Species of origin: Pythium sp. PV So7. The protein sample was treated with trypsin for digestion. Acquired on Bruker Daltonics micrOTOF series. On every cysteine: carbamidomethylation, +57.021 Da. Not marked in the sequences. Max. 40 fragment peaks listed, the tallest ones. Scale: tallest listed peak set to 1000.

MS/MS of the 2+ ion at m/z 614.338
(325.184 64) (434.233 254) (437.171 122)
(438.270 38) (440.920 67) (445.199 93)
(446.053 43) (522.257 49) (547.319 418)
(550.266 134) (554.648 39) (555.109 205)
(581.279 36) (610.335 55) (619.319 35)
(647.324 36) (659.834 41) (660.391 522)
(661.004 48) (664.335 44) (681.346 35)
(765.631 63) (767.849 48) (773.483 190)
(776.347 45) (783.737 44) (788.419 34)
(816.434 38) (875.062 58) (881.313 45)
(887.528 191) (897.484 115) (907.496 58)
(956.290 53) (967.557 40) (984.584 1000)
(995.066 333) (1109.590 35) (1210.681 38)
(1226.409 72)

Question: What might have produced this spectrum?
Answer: ENPNLLLTASR
Est. probability: 0.99

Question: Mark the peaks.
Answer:
mz,ion
434.233,y4
547.319,y5
660.391,y6
773.483,y7
887.528,y8
984.584,y9
681.346,b6
967.557,y9-NH3
437.171,b4-H2O
550.266,b5-H2O
664.335,b6-NH3
325.184,PNL internal
438.270,PNLL internal

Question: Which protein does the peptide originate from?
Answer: Guanine nucleotide-binding protein subunit beta-like protein (Poli38472_001604, A0A8K1FTC4, Pythium oligandrum), residues 28 to 38 (shared; other genes: 1).